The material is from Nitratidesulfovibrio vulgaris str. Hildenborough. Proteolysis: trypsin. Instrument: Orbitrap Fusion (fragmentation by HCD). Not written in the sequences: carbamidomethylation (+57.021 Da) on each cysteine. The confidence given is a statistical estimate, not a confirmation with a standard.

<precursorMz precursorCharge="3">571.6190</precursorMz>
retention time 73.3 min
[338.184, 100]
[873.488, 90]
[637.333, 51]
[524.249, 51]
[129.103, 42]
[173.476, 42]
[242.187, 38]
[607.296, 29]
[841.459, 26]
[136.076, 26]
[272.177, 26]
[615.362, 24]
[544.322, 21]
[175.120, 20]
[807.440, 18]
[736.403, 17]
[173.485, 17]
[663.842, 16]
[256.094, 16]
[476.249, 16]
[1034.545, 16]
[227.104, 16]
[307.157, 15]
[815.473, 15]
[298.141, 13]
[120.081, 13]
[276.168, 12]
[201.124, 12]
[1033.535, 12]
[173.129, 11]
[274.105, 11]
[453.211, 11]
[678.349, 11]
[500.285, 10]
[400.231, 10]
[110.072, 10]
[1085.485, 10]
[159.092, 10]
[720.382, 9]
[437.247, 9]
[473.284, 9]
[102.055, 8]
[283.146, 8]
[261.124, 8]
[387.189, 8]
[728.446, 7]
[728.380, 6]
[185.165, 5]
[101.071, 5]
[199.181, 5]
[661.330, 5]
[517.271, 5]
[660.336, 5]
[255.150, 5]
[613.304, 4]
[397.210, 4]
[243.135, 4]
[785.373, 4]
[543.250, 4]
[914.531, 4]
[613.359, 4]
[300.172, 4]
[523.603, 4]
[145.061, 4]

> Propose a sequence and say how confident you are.
1) GSELIKEDLDHAETR, 0.99

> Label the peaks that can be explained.
102.055 imm. E, 110.072 imm. H, 145.061 b_2, 175.120 y_1, 256.094 b_3-H2O, 274.105 b_3, 276.168 y_2, 307.157 y_5++, 387.189 b_4, 476.249 y_4, 523.603 y_13+++, 543.250 y_9++, 607.296 y_10++, 613.304 y_5, 663.842 y_11++, 720.382 y_12++, 1085.485 y_9